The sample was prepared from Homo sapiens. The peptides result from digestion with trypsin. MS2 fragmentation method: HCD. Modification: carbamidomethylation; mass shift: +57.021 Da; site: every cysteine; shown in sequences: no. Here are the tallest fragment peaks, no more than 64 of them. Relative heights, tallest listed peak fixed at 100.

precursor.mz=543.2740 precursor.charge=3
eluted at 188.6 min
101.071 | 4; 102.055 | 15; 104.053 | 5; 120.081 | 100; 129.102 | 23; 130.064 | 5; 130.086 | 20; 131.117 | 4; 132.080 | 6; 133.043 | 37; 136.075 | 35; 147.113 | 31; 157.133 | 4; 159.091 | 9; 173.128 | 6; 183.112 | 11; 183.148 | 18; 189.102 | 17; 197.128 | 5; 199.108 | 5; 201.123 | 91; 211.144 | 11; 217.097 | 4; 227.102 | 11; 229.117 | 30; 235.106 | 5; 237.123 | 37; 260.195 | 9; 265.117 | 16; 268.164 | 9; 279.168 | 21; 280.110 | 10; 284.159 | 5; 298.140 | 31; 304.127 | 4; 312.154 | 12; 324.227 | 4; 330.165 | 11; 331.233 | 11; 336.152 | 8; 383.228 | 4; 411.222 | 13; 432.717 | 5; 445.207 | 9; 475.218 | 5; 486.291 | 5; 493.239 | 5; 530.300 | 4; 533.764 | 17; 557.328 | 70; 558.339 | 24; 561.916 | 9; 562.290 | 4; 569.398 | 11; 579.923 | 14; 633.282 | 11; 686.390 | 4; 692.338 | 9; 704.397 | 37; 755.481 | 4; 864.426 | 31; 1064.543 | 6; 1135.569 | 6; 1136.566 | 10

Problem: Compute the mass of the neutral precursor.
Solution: A neutral mass of 1626.800 Da follows from (m/z − 1.00728) × 3.

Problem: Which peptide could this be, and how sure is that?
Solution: DLTYASLCFPEAIK (prob. 99%)

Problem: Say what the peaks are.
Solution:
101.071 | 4 [n/a]; 102.055 | 15 [imm(E)]; 104.053 | 5 [n/a]; 120.081 | 100 [imm(F)]; 129.102 | 23 [y1-H2O]; 130.064 | 5 [n/a]; 130.086 | 20 [y1-NH3]; 131.117 | 4 [n/a]; 132.080 | 6 [n/a]; 133.043 | 37 [imm(C(cam))]; 136.075 | 35 [imm(Y)]; 147.113 | 31 [y1]; 157.133 | 4 [n/a]; 159.091 | 9 [n/a]; 173.128 | 6 [n/a]; 183.112 | 11 [n/a]; 183.148 | 18 [n/a]; 189.102 | 17 [n/a]; 197.128 | 5 [n/a]; 199.108 | 5 [int. PE-CO]; 201.123 | 91 [a2]; 211.144 | 11 [n/a]; 217.097 | 4 [n/a]; 227.102 | 11 [int. PE]; 229.117 | 30 [b2]; 235.106 | 5 [int. YA]; 237.123 | 37 [int. TY-CO]; 260.195 | 9 [y2]; 265.117 | 16 [int. TY]; 268.164 | 9 [n/a]; 279.168 | 21 [y5^2]; 280.110 | 10 [n/a]; 284.159 | 5 [n/a]; 298.140 | 31 [int. PEA]; 304.127 | 4 [n/a]; 312.154 | 12 [b3-H2O]; 324.227 | 4 [n/a]; 330.165 | 11 [b3]; 331.233 | 11 [y3]; 336.152 | 8 [int. TYA]; 383.228 | 4 [n/a]; 411.222 | 13 [int. PEAI]; 432.717 | 5 [y7^2]; 445.207 | 9 [int. FPEA]; 475.218 | 5 [b4-H2O]; 486.291 | 5 [n/a]; 493.239 | 5 [n/a]; 530.300 | 4 [n/a]; 533.764 | 17 [n/a]; 557.328 | 70 [y5]; 558.339 | 24 [n/a]; 561.916 | 9 [n/a]; 562.290 | 4 [n/a]; 569.398 | 11 [n/a]; 579.923 | 14 [n/a]; 633.282 | 11 [b6-H2O]; 686.390 | 4 [y6-H2O]; 692.338 | 9 [n/a]; 704.397 | 37 [y6]; 755.481 | 4 [n/a]; 864.426 | 31 [y7]; 1064.543 | 6 [y9]; 1135.569 | 6 [y10]; 1136.566 | 10 [n/a]

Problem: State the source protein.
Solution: Polyunsaturated fatty acid 5-lipoxygenase (ALOX5, P09917), residues 443 to 456.

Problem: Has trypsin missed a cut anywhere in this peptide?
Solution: There are none.